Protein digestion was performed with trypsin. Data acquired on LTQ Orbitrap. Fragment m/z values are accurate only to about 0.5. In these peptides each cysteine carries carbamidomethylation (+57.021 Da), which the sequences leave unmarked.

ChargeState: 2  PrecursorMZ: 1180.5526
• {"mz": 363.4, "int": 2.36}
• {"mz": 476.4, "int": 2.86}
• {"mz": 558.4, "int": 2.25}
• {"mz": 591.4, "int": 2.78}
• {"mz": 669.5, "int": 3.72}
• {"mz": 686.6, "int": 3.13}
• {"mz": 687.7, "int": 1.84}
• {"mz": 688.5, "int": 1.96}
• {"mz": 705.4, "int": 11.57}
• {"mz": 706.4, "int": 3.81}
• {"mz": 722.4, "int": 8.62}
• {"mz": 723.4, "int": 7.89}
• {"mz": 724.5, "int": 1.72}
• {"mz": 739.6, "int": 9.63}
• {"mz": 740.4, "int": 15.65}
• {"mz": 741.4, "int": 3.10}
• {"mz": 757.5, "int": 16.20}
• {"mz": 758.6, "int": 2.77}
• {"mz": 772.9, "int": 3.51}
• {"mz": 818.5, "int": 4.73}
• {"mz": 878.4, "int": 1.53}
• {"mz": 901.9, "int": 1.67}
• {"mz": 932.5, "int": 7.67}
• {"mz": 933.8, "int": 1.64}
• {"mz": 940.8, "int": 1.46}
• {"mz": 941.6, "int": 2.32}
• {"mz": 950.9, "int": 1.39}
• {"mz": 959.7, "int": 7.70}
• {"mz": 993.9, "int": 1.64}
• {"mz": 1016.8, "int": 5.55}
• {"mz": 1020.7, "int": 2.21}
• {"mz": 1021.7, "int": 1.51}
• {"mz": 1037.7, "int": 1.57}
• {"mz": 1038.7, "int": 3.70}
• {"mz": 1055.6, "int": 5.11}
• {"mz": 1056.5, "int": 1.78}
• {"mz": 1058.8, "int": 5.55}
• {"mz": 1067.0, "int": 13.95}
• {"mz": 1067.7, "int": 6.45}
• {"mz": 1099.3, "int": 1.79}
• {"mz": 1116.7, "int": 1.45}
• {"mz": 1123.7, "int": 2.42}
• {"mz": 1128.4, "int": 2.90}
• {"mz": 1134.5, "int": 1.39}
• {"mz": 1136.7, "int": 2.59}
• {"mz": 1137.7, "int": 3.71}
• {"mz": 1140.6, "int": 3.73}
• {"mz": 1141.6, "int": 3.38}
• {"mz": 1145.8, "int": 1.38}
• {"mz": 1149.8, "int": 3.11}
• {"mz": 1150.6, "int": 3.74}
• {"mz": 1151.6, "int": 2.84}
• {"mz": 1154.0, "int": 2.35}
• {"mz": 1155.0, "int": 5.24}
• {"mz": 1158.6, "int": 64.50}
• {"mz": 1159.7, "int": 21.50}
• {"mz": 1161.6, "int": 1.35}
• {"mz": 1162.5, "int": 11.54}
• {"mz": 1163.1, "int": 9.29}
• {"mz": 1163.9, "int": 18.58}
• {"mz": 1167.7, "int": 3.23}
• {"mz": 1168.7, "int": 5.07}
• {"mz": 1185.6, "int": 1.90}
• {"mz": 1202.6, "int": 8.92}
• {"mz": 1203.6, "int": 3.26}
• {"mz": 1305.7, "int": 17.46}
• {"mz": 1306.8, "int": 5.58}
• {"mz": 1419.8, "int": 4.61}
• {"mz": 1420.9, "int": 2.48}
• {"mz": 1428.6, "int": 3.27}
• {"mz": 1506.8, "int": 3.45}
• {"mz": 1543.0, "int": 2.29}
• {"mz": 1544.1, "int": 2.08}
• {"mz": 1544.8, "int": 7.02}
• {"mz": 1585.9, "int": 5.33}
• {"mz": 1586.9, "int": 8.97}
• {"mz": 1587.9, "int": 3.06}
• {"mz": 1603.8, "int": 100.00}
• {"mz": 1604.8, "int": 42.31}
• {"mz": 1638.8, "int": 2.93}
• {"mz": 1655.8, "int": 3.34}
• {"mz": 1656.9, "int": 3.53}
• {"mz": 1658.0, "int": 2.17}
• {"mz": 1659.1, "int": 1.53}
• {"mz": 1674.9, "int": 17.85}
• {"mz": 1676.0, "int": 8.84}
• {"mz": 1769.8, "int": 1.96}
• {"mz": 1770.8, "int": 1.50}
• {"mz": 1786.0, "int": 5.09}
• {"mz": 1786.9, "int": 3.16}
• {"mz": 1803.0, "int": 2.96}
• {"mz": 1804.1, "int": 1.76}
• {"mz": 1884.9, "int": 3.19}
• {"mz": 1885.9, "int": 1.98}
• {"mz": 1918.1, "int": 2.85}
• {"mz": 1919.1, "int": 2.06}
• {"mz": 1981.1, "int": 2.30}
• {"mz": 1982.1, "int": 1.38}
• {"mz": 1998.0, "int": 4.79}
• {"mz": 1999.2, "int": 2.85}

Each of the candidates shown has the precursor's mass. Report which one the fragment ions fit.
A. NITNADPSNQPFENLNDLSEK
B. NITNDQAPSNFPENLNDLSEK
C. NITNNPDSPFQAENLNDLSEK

Pick B, NITNDQAPSNFPENLNDLSEK. How many b and y ions does each candidate match? 19 for A, 31 for B and 18 for C.

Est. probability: 99%
Matched peaks: 363.4 (y3), 476.4 (y4), 591.4 (y5), 705.4 (y6), 818.5 (y7), 932.5 (y8), 1158.6 (y10), 1305.7 (y11), 1419.8 (y12), 1506.8 (y13), 1603.8 (y14), 1674.9 (y15), 1803.0 (y16), 959.7 (y17++), 1016.8 (y18++), 1067.0 (y19++), 1123.7 (y20++), 558.4 (b5), 757.5 (b7), 941.6 (b9), 1055.6 (b10), 1202.6 (b11), 1428.6 (b13), 1655.8 (b15), 1884.9 (b17), 1998.0 (b18), 1140.6 (y10-H2O), 1585.9 (y14-H2O), 1586.9 (y14-NH3), 1786.0 (y16-NH3), 669.5 (b6-NH3), 740.4 (b7-NH3), 1038.7 (b10-NH3), 1185.6 (b11-NH3), 1638.8 (b15-NH3), 1981.1 (b18-NH3), 706.4 (y6 isotope), 741.4 (b7-NH3 isotope), 758.6 (b7 isotope), 1056.5 (b10 isotope), 1159.7 (y10 isotope), 1203.6 (b11 isotope), 1306.8 (y11 isotope), 1420.9 (y12 isotope), 1587.9 (y14-NH3 isotope), 1604.8 (y14 isotope), 1676.0 (y15 isotope), 1786.9 (y16-NH3 isotope), 1804.1 (y16 isotope), 1885.9 (b17 isotope), 1982.1 (b18-NH3 isotope), 1999.2 (b18 isotope)